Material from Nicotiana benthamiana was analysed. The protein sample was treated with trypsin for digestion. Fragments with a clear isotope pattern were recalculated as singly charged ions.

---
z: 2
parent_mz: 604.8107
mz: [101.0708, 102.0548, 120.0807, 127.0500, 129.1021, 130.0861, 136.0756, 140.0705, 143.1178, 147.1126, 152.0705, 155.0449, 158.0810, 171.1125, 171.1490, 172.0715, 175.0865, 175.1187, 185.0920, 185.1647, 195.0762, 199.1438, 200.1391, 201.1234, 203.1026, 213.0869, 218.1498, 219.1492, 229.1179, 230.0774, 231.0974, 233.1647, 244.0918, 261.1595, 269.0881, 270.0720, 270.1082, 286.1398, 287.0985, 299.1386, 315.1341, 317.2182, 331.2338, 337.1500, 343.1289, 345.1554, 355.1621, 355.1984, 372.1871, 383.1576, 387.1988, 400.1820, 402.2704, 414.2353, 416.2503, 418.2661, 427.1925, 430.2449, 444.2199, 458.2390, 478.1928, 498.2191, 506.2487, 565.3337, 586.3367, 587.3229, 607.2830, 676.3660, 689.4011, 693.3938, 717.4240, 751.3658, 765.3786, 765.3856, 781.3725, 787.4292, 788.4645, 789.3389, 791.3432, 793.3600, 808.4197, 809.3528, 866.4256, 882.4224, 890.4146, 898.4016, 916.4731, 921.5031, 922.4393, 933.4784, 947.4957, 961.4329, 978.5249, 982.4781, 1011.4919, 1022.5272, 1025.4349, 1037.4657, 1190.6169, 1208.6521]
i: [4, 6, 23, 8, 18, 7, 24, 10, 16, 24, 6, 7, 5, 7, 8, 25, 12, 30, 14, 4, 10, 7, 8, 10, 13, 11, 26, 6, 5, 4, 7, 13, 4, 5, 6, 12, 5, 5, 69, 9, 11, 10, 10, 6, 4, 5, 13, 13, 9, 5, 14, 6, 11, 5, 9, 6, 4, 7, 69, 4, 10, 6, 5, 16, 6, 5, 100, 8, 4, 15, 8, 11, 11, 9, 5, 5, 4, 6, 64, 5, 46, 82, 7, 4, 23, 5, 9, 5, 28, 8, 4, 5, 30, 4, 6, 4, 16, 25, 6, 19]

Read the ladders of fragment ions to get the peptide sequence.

Precursor m/z 604.8107, charge 2+, neutral mass 1207.607 Da.

The y series is read from the C-terminus and starts from water plus a proton (19.018):
y1 147.1126: +128.0948 = K
y2 218.1498: +71.0372 = A
y3 331.2338: +113.0840 = L/I
y4 402.2704: +71.0366 = A
y5 565.3337: +163.0633 = Y
y6 693.3938: +128.0601 = Q
y7 808.4197: +115.0259 = D
y8 921.5031: +113.0834 = L/I
y9 978.5249: +57.0218 = G
MH+ exceeds the last y ion by 230.09, corresponding to a gap consistent with E + T, or M + V

Putting the steps together: <gap 230.09>GLDQYALAK. This is not a full sequence. Mass does not tell L from I, so L stands for either.

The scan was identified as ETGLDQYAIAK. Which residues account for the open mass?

The gap of 230.09 is ET, calculated 230.090.
Whole peptide: calculated 1207.608 Da, measured 1207.607.

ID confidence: 0.99
Marked peaks: 147.11: y1, 218.15: y2, 331.23: y3, 402.27: y4, 565.33: y5, 693.39: y6, 808.42: y7, 921.50: y8, 978.52: y9, 231.10: b2, 129.10: y1-H2O, 130.09: y1-NH3, 200.14: y2-H2O, 201.12: y2-NH3, 676.37: y6-NH3, 213.09: b2-H2O, 270.11: b3-H2O, 498.22: b5-H2O, 789.34: b7-H2O, 102.05: a1, 203.10: a2, 286.14: internal-GLD, 478.19: internal-DQYA, 101.07: immonium Q, 136.08: immonium Y